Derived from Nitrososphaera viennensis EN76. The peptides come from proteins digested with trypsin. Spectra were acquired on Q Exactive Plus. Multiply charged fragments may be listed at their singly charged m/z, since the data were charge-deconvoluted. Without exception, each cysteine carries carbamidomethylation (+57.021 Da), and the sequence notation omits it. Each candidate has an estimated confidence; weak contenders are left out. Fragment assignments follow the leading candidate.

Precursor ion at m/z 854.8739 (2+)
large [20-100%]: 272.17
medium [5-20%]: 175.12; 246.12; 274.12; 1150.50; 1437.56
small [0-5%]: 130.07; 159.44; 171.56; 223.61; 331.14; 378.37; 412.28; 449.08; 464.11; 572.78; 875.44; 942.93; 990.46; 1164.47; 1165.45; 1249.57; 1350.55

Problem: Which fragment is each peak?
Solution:
  175.12 y1
  272.17 y2
  875.44 y8
  990.46 y9
  1150.50 y10
  1249.57 y11
  274.12 b2
  331.14 b3
  1437.56 b13
  246.12 a2

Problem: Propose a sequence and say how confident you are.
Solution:
  SWGEVCDMTAGKDPR: 99%

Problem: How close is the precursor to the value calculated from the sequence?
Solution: From the calculated m/z, 854.8745, an error of -0.7 ppm follows.

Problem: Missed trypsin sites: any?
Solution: n = 1; after K12.

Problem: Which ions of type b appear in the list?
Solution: b2, b3 and b13.